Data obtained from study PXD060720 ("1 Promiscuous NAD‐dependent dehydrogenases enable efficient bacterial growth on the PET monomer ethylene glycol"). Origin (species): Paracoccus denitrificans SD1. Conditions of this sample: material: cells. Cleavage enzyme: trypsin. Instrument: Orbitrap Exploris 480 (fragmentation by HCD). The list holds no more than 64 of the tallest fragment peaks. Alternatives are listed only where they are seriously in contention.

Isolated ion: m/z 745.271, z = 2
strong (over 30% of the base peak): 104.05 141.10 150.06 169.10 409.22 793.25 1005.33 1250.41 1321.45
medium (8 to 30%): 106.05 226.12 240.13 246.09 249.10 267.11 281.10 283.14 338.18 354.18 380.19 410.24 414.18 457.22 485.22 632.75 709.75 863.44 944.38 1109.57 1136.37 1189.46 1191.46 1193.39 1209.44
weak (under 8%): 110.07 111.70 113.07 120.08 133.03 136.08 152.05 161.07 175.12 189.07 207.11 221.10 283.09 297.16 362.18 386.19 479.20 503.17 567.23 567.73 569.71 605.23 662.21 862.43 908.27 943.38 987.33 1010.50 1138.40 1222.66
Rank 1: no reliable match
Measured neutral mass: 1488.527 Da